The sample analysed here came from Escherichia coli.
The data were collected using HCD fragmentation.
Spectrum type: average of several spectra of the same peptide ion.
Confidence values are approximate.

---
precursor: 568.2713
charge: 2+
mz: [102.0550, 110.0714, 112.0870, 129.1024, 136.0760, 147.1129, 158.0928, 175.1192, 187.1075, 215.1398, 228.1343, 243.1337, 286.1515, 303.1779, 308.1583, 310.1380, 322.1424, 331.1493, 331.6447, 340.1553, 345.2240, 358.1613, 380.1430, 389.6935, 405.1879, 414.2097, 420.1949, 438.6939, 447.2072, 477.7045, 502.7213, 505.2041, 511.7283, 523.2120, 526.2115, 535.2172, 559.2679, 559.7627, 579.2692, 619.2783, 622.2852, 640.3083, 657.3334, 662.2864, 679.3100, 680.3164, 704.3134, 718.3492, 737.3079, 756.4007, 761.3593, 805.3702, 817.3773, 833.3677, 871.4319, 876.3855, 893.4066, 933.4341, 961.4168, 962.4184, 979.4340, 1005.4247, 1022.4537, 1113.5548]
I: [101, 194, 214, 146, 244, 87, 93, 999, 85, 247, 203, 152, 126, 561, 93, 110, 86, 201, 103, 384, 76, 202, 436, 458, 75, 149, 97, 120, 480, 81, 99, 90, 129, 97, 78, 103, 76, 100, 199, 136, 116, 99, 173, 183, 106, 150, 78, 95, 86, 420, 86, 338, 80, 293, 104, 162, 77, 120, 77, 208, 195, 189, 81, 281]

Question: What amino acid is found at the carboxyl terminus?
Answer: The residue is arginine (R).

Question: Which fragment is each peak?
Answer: {"immonium E": 102.0550, "immonium R-17": 112.0870, "y1-17": 158.0928, "y1": 175.1192, "a2": 215.1398, "b2": 243.1337, "y2-17": 286.1515, "y2": 303.1779, "b3": 380.1430, "y3-18": 414.2097, "y7-17^2": 438.6939, "y7^2": 447.2072, "y8-18^2": 502.7213, "y8^2": 511.7283, "parent-18^2": 559.2679, "parent-17^2": 559.7627, "y5-17": 640.3083, "y5": 657.3334, "b6": 704.3134, "y6": 756.4007, "a7": 805.3702, "b7": 833.3677, "y7-17": 876.3855, "y7": 893.4066, "a8": 933.4341, "b8": 961.4168, "y8-17": 1005.4247, "y8": 1022.4537}

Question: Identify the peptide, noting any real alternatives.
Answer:
1. IEDVPQEQR with a sodium ion in place of a proton (+21.982 Da); the site is not settled (confidence 0.99)

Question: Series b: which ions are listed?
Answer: b2, b3, b6, b7 and b8.